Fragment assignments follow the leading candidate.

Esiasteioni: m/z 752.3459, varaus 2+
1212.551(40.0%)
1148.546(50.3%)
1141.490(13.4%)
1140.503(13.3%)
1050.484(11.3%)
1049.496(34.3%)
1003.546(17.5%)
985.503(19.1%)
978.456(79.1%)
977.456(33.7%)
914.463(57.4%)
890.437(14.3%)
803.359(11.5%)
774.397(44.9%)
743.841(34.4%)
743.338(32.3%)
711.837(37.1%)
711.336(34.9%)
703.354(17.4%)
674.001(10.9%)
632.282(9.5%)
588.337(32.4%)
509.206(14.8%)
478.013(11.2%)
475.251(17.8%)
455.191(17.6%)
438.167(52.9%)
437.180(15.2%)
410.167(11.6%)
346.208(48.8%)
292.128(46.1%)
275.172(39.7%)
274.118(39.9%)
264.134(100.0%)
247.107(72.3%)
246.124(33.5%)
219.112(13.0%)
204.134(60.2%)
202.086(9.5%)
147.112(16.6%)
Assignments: a2 264.134, y10 978.456, y2 204.134, b3-NH3 438.167, y4 346.208, b2 292.128, y8 774.397, y12 1212.551, b2-H2O 274.118, y3 275.172, prec-NH3++ 743.841, y11 1049.496, y6 588.337, prec-H2O++ 743.338, y5 475.251, b3 455.191, y7 703.354, y1 147.112, b3-H2O 437.180, b4-NH3 509.206
Best match: QYYAGM(+15.99)ADLEAAGK [secure]
Modifications: oxidation on M6
Theoretical neutral mass: 1502.6711 Da
Precursor mass error: +4.1 ppm
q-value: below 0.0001
From protein: Lipopolysaccharide biosynthesis protein (rffA, Q6MLY2)
Residues: 263-276

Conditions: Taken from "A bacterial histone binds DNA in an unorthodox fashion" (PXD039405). Sample details: organism: Bdellovibrio bacteriovorus; material: cells; extract: whole cell extract; method: Q Exactive, HCD, 120 min gradient. enzyme=trypsin. Fragmentation method: HCD.